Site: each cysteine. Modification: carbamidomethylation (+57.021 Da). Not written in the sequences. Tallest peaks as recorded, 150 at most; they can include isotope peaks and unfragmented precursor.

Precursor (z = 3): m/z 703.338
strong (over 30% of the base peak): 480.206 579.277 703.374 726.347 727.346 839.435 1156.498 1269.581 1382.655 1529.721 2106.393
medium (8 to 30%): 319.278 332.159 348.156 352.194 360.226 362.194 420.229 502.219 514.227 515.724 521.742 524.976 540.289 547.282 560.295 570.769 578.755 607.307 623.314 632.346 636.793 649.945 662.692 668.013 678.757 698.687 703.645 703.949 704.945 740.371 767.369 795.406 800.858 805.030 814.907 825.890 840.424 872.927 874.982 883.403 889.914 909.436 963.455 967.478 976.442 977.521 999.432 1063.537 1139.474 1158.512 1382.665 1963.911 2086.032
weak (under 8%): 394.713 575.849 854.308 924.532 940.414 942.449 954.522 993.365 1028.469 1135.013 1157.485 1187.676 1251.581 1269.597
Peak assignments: y3 +DW[+31.9898]K (480.21), y4 +V (579.28), y5 +F (726.35), y6 +I (839.44), y13++ (800.86), b9 (940.41), b10++ +S (514.23), b11 +E (1156.50), b11++ (578.76), b12 +I (1269.58), b13 +I (1382.67), b14 +F (1529.72), b15++ +V (814.91), y2-NH3 (348.16), y8-H2O (1063.54), b12-H2O (1251.58), int(IFV) (360.23)
Rank 1: AVTHVGMDESEIIFVDW[+31.9898]K (very weak)
Measured neutral mass: 2106.992 Da

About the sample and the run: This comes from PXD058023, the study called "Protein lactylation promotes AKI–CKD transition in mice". This sample is of Mus musculus origin. The sample: material: kidney. Digestion: trypsin. Spectrometer: timsTOF Pro. Multiply charged fragments may be listed at their singly charged m/z, since the data were charge-deconvoluted.